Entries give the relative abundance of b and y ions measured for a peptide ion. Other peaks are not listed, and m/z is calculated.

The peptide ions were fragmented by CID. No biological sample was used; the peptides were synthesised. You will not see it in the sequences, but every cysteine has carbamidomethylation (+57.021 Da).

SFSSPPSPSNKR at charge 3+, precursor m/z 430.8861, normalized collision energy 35
- "175.1190","1" y1+
- "209.1321","1" y3++
- "235.1077","25" b2+
- "301.1745","1" y5++
- "303.2139","1" y2+
- "322.1397","3" b3+
- "344.6905","1" y6++
- "393.2169","1" y7++
- "409.1718","1" b4+
- "417.2568","1" y3+
- "441.7432","12" y8++
- "485.2592","12" y9++
- "504.2889","1" y4+
- "506.2245","1" b5+
- "528.7753","100" y10++
- "558.7697","1" b11++
- "601.3416","1" y5+
- "602.3094","1" y11++
- "603.2773","1" b6+
- "688.3737","1" y6+
- "690.3093","1" b7+
- "785.4265","1" y7+
- "787.3621","1" b8+

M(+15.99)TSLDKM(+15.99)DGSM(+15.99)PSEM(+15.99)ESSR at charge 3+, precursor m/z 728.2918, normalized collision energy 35
- "249.0903","5" b2+
- "262.1510","1" y2+
- "313.1341","1" y5++
- "336.1224","1" b3+
- "346.6678","1" b6++
- "349.1830","3" y3+
- "377.6554","1" y6++
- "420.1855","1" b7++
- "421.1714","1" y7++
- "449.2065","2" b4+
- "469.6978","46" y8++
- "477.6990","1" b8++
- "478.2256","4" y4+
- "506.2097","1" b9++
- "543.2155","16" y9++
- "549.7257","4" b10++
- "564.2334","5" b5+
- "586.7316","4" y10++
- "615.2422","11" y11++
- "623.2434","34" b11++
- "625.2610","7" y5+
- "671.7698","2" b12++
- "672.7557","5" y12++
- "692.3284","3" b6+
- "715.2858","3" b13++
- "754.3036","7" y6+
- "779.8071","3" b14++
- "810.3209","6" y14++
- "839.3638","2" b7+
- "841.3356","6" y7+
- "853.3248","2" b15++
- "867.8344","15" y15++
- "924.3765","17" y16++
- "938.3884","100" y8+
- "954.3907","4" b8+
- "961.3621","2" b17++
- "1004.8782","1" b18++
- "1011.4122","3" b9+
- "1085.4238","2" y9+
- "1098.4442","6" b10+
- "1172.4558","1" y10+
- "1229.4773","2" y11+
- "1245.4796","14" b11+
- "1342.5323","1" b12+
- "1429.5643","1" b13+
- "1491.5397","1" y13+

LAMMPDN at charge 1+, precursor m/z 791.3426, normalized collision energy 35
- "248.0877","1" y2+
- "316.1689","5" b3+
- "345.1405","100" y3+
- "447.2094","8" b4+
- "476.1810","18" y4+
- "544.2622","3" b5+
- "607.2214","16" y5+
- "659.2891","12" b6+
- "678.2585","1" y6+

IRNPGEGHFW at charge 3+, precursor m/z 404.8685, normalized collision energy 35
- "205.0972","8" y1+
- "241.1477","8" b4++
- "245.1159","1" y3++
- "269.6584","100" b5++
- "270.1924","100" b2+
- "273.6266","1" y4++
- "334.1797","74" b6++
- "338.1479","5" y5++
- "352.1656","11" y2+
- "362.6905","1" b7++
- "384.2354","71" b3+
- "415.1850","47" y7++
- "431.2199","14" b8++
- "472.2065","9" y8++
- "489.2245","2" y3+
- "504.7541","32" b9++
- "538.3096","14" b5+
- "546.2460","66" y4+
- "550.2570","34" y9++
- "667.3522","1" b6+
- "675.2885","66" y5+
- "724.3737","1" b7+
- "732.3100","7" y6+
- "829.3628","1" y7+
- "861.4326","1" b8+

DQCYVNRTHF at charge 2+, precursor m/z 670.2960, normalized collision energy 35
- "244.0928","16" b2+
- "303.1452","23" y2+
- "387.2063","5" y6++
- "404.1234","38" b3+
- "404.1928","38" y3+
- "468.7032","4" b7++
- "468.7379","4" y7++
- "519.2271","4" b8++
- "548.7533","75" y8++
- "560.2939","25" y4+
- "567.1868","13" b4+
- "587.7565","100" b9++
- "612.7826","86" y9++
- "674.3369","39" y5+
- "773.4053","62" y6+
- "780.2981","3" b6+
- "936.3992","79" b7+
- "936.4686","79" y7+
- "1037.4469","68" b8+
- "1096.4993","37" y8+
- "1174.5059","3" b9+
- "1224.5579","1" y9+

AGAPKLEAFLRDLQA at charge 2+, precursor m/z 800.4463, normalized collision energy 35
- "297.1557","2" b4+
- "331.1976","2" y3+
- "334.1923","1" b7++
- "425.2507","2" b5+
- "443.2451","1" b9++
- "446.2245","1" y4+
- "467.2613","1" y8++
- "538.3348","9" b6+
- "577.8376","9" b11++
- "588.3246","1" y10++
- "602.3256","14" y5+
- "635.3511","20" b12++
- "652.3721","4" y11++
- "667.3774","9" b7+
- "691.8932","30" b13++
- "700.8984","71" y12++
- "715.4097","14" y6+
- "736.4170","9" y13++
- "738.4145","6" b8+
- "755.9225","100" b14++
- "764.9277","16" y14++
- "862.4781","12" y7+
- "885.4828","5" b9+
- "933.5153","22" y8+
- "998.5670","8" b10+
- "1062.5579","26" y9+
- "1154.6681","3" b11+
- "1175.6418","24" y10+
- "1269.6949","5" b12+
- "1303.7368","1" y11+
- "1382.7791","7" b13+
- "1400.7897","2" y12+

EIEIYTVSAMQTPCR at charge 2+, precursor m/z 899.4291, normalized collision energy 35
- "335.1496","4" y2+
- "372.1765","6" b3+
- "432.1967","55" y7++
- "432.2024","55" y3+
- "475.7128","1" y8++
- "485.2606","8" b4+
- "525.2469","1" y9++
- "533.2501","73" y4+
- "648.3239","11" b5+
- "657.3025","3" y11++
- "661.3086","39" y5+
- "713.8445","12" y12++
- "749.3716","14" b6+
- "778.3658","7" y13++
- "792.3491","73" y6+
- "848.4400","29" b7+
- "863.3862","42" y7+
- "935.4720","10" b8+
- "950.4183","100" y8+
- "1006.5092","12" b9+
- "1049.4867","18" y9+
- "1137.5497","20" b10+
- "1150.5343","31" y10+
- "1265.6083","34" b11+
- "1313.5977","19" y11+
- "1366.6559","41" b12+
- "1426.6818","5" y12+
- "1463.7086","1" b13+
- "1555.7244","3" y13+
- "1623.7393","6" b14+
- "1668.8083","1" y14+

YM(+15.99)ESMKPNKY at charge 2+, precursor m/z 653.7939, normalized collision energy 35
- "310.1761","7" y2+
- "311.1060","17" b2+
- "325.1870","1" y5++
- "393.6617","1" b6++
- "424.2191","3" y3+
- "434.2233","11" y7++
- "440.1486","11" b3+
- "442.1880","1" b7++
- "498.7446","6" y8++
- "499.2095","3" b8++
- "521.2719","34" y4+
- "527.1806","7" b4+
- "563.2570","96" b9++
- "572.2623","100" y9++
- "649.3668","1" y5+
- "658.2211","6" b5+
- "780.4073","8" y6+
- "786.3161","7" b6+
- "867.4393","18" y7+
- "883.3688","1" b7+
- "996.4819","37" y8+
- "997.4117","19" b8+
- "1125.5067","1" b9+
- "1143.5173","1" y9+

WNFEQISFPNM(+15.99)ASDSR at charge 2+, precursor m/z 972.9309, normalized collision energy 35
- "301.1295","2" b2+
- "377.1779","1" y3+
- "447.1927","1" y8++
- "448.1979","2" b3+
- "464.2100","2" y4+
- "535.2471","3" y5+
- "564.2429","1" y10++
- "577.2405","3" b4+
- "682.2825","2" y6+
- "705.2991","5" b5+
- "749.3356","1" y13++
- "796.3254","3" y7+
- "818.3832","15" b6+
- "822.8698","5" y14++
- "879.8912","1" y15++
- "893.3782","100" y8+
- "905.4152","7" b7+
- "1040.4465","32" y9+
- "1052.4836","20" b8+
- "1127.4786","63" y10+
- "1149.5364","1" b9+
- "1240.5626","15" y11+
- "1263.5793","1" b10+
- "1368.6212","7" y12+
- "1410.6147","2" b11+
- "1481.6519","2" b12+
- "1497.6638","4" y13+
- "1568.6838","1" b13+
- "1644.7323","2" y14+
- "1683.7108","3" b14+
- "1758.7751","1" y15+
- "1770.7428","1" b15+

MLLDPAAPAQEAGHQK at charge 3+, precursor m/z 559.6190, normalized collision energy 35
- "235.1295","1" y4++
- "245.1318","13" b2+
- "275.1714","1" y2+
- "335.1694","1" y6++
- "358.2159","5" b3+
- "399.1987","1" y7++
- "412.2303","1" y3+
- "469.2518","1" y4+
- "473.2428","11" b4+
- "483.2436","3" y9++
- "518.7621","1" y10++
- "540.2889","2" y5+
- "570.2956","1" b5+
- "602.8071","56" y12++
- "641.3327","1" b6+
- "660.3206","34" y13++
- "669.3315","1" y6+
- "701.8428","1" b14++
- "712.3698","1" b7+
- "716.8626","100" y14++
- "765.8721","1" b15++
- "773.4046","16" y15++
- "797.3900","1" y7+
- "809.4226","1" b8+
- "868.4272","1" y8+
- "880.4597","1" b9+
- "965.4799","3" y9+
- "1008.5182","1" b10+
- "1036.5171","1" y10+
- "1107.5542","1" y11+
- "1137.5609","1" b11+
- "1204.6069","1" y12+
- "1319.6339","1" y13+

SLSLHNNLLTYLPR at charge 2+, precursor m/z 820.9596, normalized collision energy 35
- "272.1717","20" y2+
- "288.1554","4" b3+
- "385.2558","24" y3+
- "401.2395","1" b4+
- "438.2711","1" y7++
- "440.2378","1" b8++
- "495.2926","1" y8++
- "496.7798","1" b9++
- "538.2984","20" b5+
- "547.3036","1" b10++
- "548.3191","25" y4+
- "552.3140","1" y9++
- "620.8435","78" y10++
- "628.8353","3" b11++
- "649.3668","66" y5+
- "652.3413","17" b6+
- "677.3855","15" y11++
- "685.3774","69" b12++
- "720.9016","71" y12++
- "762.4509","45" y6+
- "766.3842","13" b7+
- "777.4435","13" y13++
- "875.5349","23" y7+
- "879.4683","20" b8+
- "989.5778","44" y8+
- "992.5524","32" b9+
- "1093.6000","9" b10+
- "1103.6207","100" y9+
- "1240.6797","51" y10+
- "1256.6633","20" b11+
- "1353.7638","4" y11+
- "1369.7474","38" b12+
- "1440.7958","4" y12+
- "1466.8002","9" b13+
- "1553.8799","1" y13+

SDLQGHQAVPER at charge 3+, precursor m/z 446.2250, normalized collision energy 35
- "175.1190","7" y1+
- "201.1108","9" y3++
- "203.0663","16" b2+
- "250.6450","2" y4++
- "286.1635","1" y5++
- "304.1616","2" y2+
- "316.1503","14" b3+
- "319.6483","1" b6++
- "350.1928","2" y6++
- "383.6776","2" b7++
- "401.2143","100" y3+
- "418.7223","4" y7++
- "419.1961","20" b8++
- "447.2330","1" y8++
- "468.7303","66" b9++
- "500.2827","10" y4+
- "501.2303","3" b5+
- "511.2623","63" y9++
- "517.2567","1" b10++
- "567.8044","90" y10++
- "571.3198","8" y5+
- "581.7780","1" b11++
- "625.3178","9" y11++
- "638.2892","2" b6+
- "699.3784","9" y6+
- "766.3478","1" b7+
- "837.3849","6" b8+
- "893.4588","1" y8+
- "936.4534","3" b9+

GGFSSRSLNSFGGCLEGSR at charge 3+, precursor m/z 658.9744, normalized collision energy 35
- "262.1186","5" b3+
- "262.1510","5" y2+
- "281.1532","1" y5++
- "296.6455","1" b6++
- "319.1725","20" y3+
- "340.1616","1" b7++
- "349.1506","3" b4+
- "361.1685","7" y6++
- "389.6793","3" y7++
- "396.7036","3" b8++
- "418.1900","12" y8++
- "436.1827","4" b5+
- "448.2150","25" y4+
- "453.7250","4" b9++
- "491.7242","10" y9++
- "497.2411","11" b10++
- "535.2402","21" y10++
- "561.2991","44" y5+
- "570.7753","31" b11++
- "592.2617","21" y11++
- "592.2838","21" b6+
- "599.2860","17" b12++
- "627.7968","9" b13++
- "648.8037","7" y12++
- "679.3158","2" b7+
- "692.3197","12" y13++
- "707.8121","18" b14++
- "721.3298","15" y6+
- "764.3541","18" b15++
- "770.3702","4" y14++
- "778.3512","30" y7+
- "792.3999","15" b8+
- "813.8863","12" y15++
- "828.8754","34" b16++
- "835.3727","100" y8+
- "857.3861","28" b17++
- "857.4023","28" y16++
- "900.9021","7" b18++
- "906.4428","17" b9+
- "959.4472","2" y18++
- "982.4411","12" y9+
- "993.4749","11" b10+
- "1069.4731","6" y10+
- "1140.5432","8" b11+
- "1183.5160","2" y11+
- "1197.5647","2" b12+
- "1254.5862","1" b13+